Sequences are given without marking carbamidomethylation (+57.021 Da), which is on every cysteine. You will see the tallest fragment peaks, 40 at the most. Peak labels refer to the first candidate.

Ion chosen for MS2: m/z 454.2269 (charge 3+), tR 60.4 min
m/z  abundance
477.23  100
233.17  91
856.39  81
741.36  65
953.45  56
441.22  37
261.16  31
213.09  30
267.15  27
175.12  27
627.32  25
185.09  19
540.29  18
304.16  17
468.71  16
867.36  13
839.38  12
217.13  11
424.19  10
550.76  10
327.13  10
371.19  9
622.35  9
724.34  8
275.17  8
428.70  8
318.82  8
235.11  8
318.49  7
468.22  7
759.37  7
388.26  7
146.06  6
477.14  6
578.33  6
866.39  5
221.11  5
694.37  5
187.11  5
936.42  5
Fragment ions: 175.12 = y1 | 304.16 = y2 | 441.22 = y3 | 221.11 = y3++ | 540.29 = y4 | 627.32 = y5 | 741.36 = y6 | 371.19 = y6++ | 856.39 = y7 | 428.70 = y7++ | 953.45 = y8 | 477.23 = y8++ | 318.49 = y8+++ | 550.76 = y9++ | 261.16 = b2 | 424.19 = y3-NH3 | 724.34 = y6-NH3 | 936.42 = y8-NH3 | 468.22 = y8-H2O++ | 468.71 = y8-NH3++ | 233.17 = a2 | 185.09 = PD-CO internal | 187.11 = SV internal | 213.09 = PD internal | 327.13 = PDN internal | 318.82 = y8+++ iso1
Peptide matches:
#1 IFFPDNSVHER	0.99
Mods: none; Chemical formula: C62H89N17O18; Theoretical neutral mass: 1359.6571 Da; Mass error: +1.3 ppm; Bonds covered: 9 of 10; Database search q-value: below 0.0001; Order taken from the database: I1-F2

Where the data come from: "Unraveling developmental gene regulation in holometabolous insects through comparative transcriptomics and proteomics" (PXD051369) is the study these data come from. The sample originates from Bombyx mori. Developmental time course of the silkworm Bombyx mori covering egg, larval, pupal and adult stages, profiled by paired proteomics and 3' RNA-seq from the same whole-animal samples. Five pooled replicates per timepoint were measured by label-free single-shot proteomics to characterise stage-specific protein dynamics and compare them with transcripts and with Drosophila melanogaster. Conditions of this sample: material: whole animal; time: pupa, day 3 post-pupation; stage: pupa. The peptides result from digestion with trypsin. Instrument = Orbitrap Exploris 480; fragmentation = HCD.